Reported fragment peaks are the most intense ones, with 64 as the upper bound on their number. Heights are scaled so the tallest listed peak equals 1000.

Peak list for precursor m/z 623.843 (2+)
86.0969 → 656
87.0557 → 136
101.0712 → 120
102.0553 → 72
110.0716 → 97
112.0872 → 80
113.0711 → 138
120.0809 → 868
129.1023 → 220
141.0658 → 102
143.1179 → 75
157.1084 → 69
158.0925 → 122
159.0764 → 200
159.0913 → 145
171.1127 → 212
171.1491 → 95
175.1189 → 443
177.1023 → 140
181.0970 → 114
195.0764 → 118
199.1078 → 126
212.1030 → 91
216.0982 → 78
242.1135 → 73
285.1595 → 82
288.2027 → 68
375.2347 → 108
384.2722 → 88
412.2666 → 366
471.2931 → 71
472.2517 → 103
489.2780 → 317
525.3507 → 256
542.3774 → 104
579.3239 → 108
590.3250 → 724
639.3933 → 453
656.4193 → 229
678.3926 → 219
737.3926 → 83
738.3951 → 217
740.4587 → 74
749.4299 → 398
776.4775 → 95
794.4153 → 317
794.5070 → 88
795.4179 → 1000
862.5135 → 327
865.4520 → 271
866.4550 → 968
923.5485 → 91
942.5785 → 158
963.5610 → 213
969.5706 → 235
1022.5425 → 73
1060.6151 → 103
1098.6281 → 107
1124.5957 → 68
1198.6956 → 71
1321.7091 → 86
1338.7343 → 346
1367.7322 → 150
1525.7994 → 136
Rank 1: GEPTLAVQLYR, 98%
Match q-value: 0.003; Precursor neutral mass: 1245.671 Da
Matched peaks:
y1: 175.1189
y4: 579.3239
y5: 678.3926
y6: 749.4299
y7: 862.5135
y8: 963.5610
y9: 1060.6151
y1-H2O: 157.1084
y1-NH3: 158.0925
a2: 159.0764
immonium L/I: 86.0969
immonium Q: 101.0712
immonium E: 102.0553
immonium R-NH3: 112.0872

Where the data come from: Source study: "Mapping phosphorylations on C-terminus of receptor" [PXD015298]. The specimen is from Spodoptera frugiperda. The sample: extract: in-gel tryptic digest. The proteins had been digested by trypsin. Instrument used: Q Exactive HF. Note that fragments of known charge are reported as if singly charged.